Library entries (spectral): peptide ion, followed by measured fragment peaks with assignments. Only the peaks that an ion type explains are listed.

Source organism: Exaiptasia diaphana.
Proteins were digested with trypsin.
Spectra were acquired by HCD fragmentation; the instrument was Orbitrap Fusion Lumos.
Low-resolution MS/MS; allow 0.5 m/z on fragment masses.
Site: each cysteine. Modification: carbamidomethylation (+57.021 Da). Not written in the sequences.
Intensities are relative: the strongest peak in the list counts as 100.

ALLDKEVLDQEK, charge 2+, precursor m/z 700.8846
peak_mz: 129.1, i: 100, label: y1-H2O
peak_mz: 147.2, i: 37, label: y1
peak_mz: 157.1, i: 87, label: a2
peak_mz: 185.2, i: 70, label: b2
peak_mz: 258.2, i: 31, label: y2-H2O
peak_mz: 270.2, i: 17, label: a3
peak_mz: 276.2, i: 23, label: y2
peak_mz: 357.2, i: 21, label: y6-H2O^2
peak_mz: 386.3, i: 17, label: y3-H2O
peak_mz: 387.3, i: 28, label: y3-NH3
peak_mz: 404.2, i: 24, label: y3
peak_mz: 494.9, i: 15, label: y8^2
peak_mz: 519.3, i: 35, label: y4
peak_mz: 552.4, i: 20, label: y9^2
peak_mz: 609.0, i: 45, label: y10^2
peak_mz: 614.3, i: 17, label: y5-H2O
peak_mz: 632.4, i: 28, label: y5
peak_mz: 665.6, i: 23, label: y11^2
peak_mz: 731.5, i: 28, label: y6
peak_mz: 860.5, i: 49, label: y7
peak_mz: 861.5, i: 27, label: y7 13C
peak_mz: 988.6, i: 42, label: y8
peak_mz: 989.6, i: 23, label: y8 13C
peak_mz: 1103.7, i: 38, label: y9
peak_mz: 1104.7, i: 30, label: y9 13C
peak_mz: 1216.7, i: 23, label: y10
P(correct): 99%